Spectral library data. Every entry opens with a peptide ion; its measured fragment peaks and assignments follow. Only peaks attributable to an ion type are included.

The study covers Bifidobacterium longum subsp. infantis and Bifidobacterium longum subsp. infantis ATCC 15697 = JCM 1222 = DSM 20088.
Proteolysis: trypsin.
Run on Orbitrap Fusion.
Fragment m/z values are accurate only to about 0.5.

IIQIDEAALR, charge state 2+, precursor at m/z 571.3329
175.1	3	y1+
199.2	15	a2+
227.2	19	b2+
288.2	13	y2+
355.2	39	b3+
356.2	7	b3+ isotope
359.3	16	y3+
360.2	2	y3+ isotope
430.3	12	y4+
440.3	3	a4+
449.3	29	y8-H2O++
458.3	58	y8++
468.3	16	b4+
469.3	5	b4+ isotope
514.8	7	y9++
559.4	16	y5+
560.4	2	y5+ isotope
583.4	4	b5+
674.4	53	y6+
675.4	15	y6+ isotope
712.4	5	b6+
783.4	11	b7+
784.5	4	b7+ isotope
787.5	73	y7+
788.5	30	y7+ isotope
854.5	12	b8+
855.5	4	b8+ isotope
897.6	2	y8-H2O+
898.5	4	y8-NH3+
899.5	2	y8-NH3+ isotope
915.6	100	y8+
916.5	43	y8+ isotope
967.5	9	b9+
968.6	5	b9+ isotope
Confidence: high

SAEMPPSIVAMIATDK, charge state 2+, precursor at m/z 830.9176
288.1	9	b3+
419.2	10	b4+
434.2	2	y4+
516.3	3	b5+
547.3	3	y5+
585.3	2	a6+
621.9	65	y12++
678.4	2	y6+
687.4	8	y13++
749.4	3	y7+
751.9	4	y14++
787.5	3	y15++
822.1	3	parent-H2O++
848.6	4	y8+
1145.7	5	y11+
1146.6	4	y11+ isotope
1227.7	5	b12+
1242.7	100	y12+
1373.8	5	y13+
1374.8	4	y13+ isotope
Confidence: high

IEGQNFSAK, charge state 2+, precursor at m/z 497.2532
215.2	15	a2+
243.2	24	b2+
305.2	4	y3+
428.2	2	b4+
435.3	5	y4-NH3+
436.3	1	y4-NH3+ isotope
488.3	7	parent-H2O++
566.4	6	y5+
567.3	2	y5+ isotope
694.4	2	y6+
751.5	100	y7+
752.4	38	y7+ isotope
880.5	12	y8+
881.5	6	y8+ isotope
Confidence: high

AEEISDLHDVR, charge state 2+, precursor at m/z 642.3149
201.1	7	b2+
274.2	67	y2+
330.1	19	b3+
389.2	14	y3+
415.2	5	a4+
421.2	3	y7++
443.3	8	b4+
477.8	12	y8++
526.3	26	y4+
527.3	5	y4+ isotope
530.3	2	b5+
533.3	14	y9-H2O++
542.3	28	y9++
606.8	7	y10++
627.3	4	b6-H2O+
633.3	7	parent-H2O++
740.4	3	b7-H2O+
754.4	21	y6+
755.4	5	y6+ isotope
758.4	6	b7+
759.4	3	b7+ isotope
841.5	76	y7+
895.5	16	b8+
896.5	6	b8+ isotope
954.5	20	y8+
955.6	7	y8+ isotope
992.5	3	b9-H2O+
1010.5	100	b9+
1011.5	43	b9+ isotope
1083.6	12	y9+
1084.6	7	y9+ isotope
1109.6	7	b10+
1110.5	4	b10+ isotope
Confidence: high